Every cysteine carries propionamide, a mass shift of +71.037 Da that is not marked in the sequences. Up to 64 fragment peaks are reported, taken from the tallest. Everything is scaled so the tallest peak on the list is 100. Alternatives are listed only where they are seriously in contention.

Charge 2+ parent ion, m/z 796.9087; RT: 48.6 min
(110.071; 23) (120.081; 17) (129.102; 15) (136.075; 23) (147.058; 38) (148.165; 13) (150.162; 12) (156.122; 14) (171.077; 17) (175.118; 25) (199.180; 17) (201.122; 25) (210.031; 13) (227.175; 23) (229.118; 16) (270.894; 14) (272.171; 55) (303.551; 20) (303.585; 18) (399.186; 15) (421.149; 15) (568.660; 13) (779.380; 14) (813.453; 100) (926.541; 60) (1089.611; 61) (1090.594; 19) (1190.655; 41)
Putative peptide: VECTYISINQVPR
Estimated confidence: 0.99
Modified residues: only the fixed ones
Precursor mass error: +0.0 ppm
From protein: Secernin-1 (SCRN1, P83939)
Neutral mass: 1591.803 Da
Residues the ladder does not order: V1-E2, S7-V11
Fragment ions: 813.453 -> y7 | 1089.611 -> y9 | 926.541 -> y8 | 272.171 -> y2 | 1190.655 -> y10 | 201.122 -> a2 | 175.118 -> y1 | 136.075 -> Y immonium | 229.118 -> b2

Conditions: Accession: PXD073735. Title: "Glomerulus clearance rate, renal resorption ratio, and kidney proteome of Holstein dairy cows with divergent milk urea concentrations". Sample: Bos taurus. The sample: strain: German Holstein; material: kidney cortex and medulla; medium: total mixed ration, 15% crude protein. The digest was prepared with trypsin. Mass spectrometer used: Q Exactive HF.